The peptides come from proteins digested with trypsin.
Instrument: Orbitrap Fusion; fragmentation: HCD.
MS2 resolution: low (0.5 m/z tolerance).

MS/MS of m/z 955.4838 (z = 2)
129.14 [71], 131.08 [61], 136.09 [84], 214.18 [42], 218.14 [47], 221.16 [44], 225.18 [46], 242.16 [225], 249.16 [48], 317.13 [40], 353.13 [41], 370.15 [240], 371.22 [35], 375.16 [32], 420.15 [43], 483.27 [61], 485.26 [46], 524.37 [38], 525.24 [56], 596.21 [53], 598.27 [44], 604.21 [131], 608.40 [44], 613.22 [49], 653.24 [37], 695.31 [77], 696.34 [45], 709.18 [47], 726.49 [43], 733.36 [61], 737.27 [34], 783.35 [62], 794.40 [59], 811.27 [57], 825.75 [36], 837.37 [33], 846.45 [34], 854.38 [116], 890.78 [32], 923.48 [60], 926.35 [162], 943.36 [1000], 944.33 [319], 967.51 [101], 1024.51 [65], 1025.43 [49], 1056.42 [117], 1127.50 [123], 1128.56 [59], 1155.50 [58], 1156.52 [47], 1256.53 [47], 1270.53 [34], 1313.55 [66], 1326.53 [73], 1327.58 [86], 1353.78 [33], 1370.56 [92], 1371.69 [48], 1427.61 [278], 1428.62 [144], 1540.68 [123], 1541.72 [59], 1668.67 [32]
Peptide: LQQLGGGEAIPLEGREEN
ID confidence: 99%
Formula: C80H132N24O30 | Mass error: -0.6 ppm | Explained intensity: 69% | Precursor neutral mass: 1908.953 Da | Cleavage: one end was not made by the enzyme | Order not shown by the fragments: L1-Q2, G14-N18
Assignments: 943.36 (y8) | 944.33 (y8 13C) | 1427.61 (y14) | 370.15 (b3) | 242.16 (b2) | 926.35 (y8-NH3) | 1428.62 (y14 13C) | 604.21 (y5) | 1540.68 (y15) | 1127.50 (y10) | 1056.42 (y9) | 854.38 (b9) | 967.51 (b10) | 1370.56 (y13) | 1313.55 (y12) | 783.35 (b8) | 483.27 (b4) | 733.36 (y6) | 1541.72 (y15 13C) | 1128.56 (y10 13C) | 1371.69 (y13 13C) | 1256.53 (y11) | 225.18 (b2-NH3) | 214.18 (a2) | 353.13 (b3-NH3) | 371.22 (b3 13C) | 846.45 (y7) | 837.37 (b9-NH3) | 1668.67 (y16)